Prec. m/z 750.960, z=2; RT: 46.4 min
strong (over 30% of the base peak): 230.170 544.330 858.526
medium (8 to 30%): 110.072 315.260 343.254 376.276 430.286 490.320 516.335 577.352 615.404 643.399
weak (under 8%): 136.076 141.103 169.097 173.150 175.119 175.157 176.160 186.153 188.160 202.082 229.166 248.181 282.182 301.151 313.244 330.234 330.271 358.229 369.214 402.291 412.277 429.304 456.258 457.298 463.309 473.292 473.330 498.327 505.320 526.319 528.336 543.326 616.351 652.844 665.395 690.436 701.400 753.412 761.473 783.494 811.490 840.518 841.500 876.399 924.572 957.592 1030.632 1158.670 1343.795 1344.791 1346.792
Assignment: (+229.16)-ISNVPAISNK(+229.16) 90%
PTMs: a TMT 6/10/11-plex tag on the N-terminus and a TMT 6/10/11-plex tag on K10; Backbone bonds with an ion: 9 of 9; Organism: Mus musculus; Measured neutral mass: 1499.905 Da; Residues the ladder does not order: none
Peak annotations: 376.28 -> y1, 490.32 -> y2, 577.35 -> y3, 690.44 -> y4, 761.47 -> y5, 858.53 -> y6, 957.59 -> y7, 1158.67 -> y9, 343.25 -> b1, 430.29 -> b2, 544.33 -> b3, 643.40 -> b4, 811.49 -> b6, 924.57 -> b7, 473.29 -> y2-NH3, 840.52 -> y6-H2O, 841.50 -> y6-NH3, 412.28 -> b2-H2O, 526.32 -> b3-H2O, 315.26 -> a1, 402.29 -> a2, 516.34 -> a3, 615.40 -> a4, 783.49 -> a6, 141.10 -> int. PA-CO, 169.10 -> int. PA, 202.08 -> int. SN, 282.18 -> int. PAI, 301.15 -> int. SNV, 369.21 -> int. PAIS, 230.17 -> intact tag

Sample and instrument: Derived from Mus musculus. Sample details: material: skeletal muscle. Digestion protease: trypsin. Instrument | Q Exactive HF.